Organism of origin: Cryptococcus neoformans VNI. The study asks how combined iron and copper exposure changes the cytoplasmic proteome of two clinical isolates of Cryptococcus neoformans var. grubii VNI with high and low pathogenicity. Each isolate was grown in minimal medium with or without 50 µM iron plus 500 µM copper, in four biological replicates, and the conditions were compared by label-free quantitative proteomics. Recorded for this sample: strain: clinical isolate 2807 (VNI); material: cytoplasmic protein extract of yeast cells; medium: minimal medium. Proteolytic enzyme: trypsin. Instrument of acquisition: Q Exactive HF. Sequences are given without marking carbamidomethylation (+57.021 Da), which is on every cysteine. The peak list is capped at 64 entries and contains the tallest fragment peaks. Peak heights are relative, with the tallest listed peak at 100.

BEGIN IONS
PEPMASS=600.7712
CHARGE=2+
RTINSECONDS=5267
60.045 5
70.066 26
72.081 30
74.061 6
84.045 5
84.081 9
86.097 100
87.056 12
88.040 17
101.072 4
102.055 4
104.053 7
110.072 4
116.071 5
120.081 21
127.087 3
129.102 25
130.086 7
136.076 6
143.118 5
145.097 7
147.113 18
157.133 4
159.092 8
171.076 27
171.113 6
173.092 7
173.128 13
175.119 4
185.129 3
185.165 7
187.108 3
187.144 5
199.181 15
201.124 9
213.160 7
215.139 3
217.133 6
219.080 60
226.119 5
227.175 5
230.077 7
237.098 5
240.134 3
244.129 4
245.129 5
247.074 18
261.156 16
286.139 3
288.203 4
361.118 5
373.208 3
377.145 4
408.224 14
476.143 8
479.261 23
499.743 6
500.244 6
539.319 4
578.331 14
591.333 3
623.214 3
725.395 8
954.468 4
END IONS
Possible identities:
1) DMNDFVAFNK (0.99)
Modified residues: none
Theoretical neutral mass: 1199.5281 Da
Cleavages seen: 8 of 9
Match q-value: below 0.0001
From protein: Endoribonuclease L-PSP (CNAG_04066, J9VJH1)
Species: Cryptococcus neoformans
Stretches of unproven order: D1-M2
Labelled peaks: 72.081 (imm V); 84.081 (imm K-NH3); 87.056 (imm N); 88.040 (a1); 104.053 (imm M); 120.081 (imm F); 129.102 (y1-H2O); 130.086 (y1-NH3); 143.118 (VA-CO internal); 147.113 (y1); 171.113 (VA internal); 219.080 (a2); 230.077 (ND internal); 244.129 (y2-NH3); 247.074 (b2); 261.156 (y2); 361.118 (b3); 377.145 (NDF internal); 408.224 (y3); 476.143 (b4); 479.261 (y4); 578.331 (y5); 623.214 (b5); 725.395 (y6); 954.468 (y8)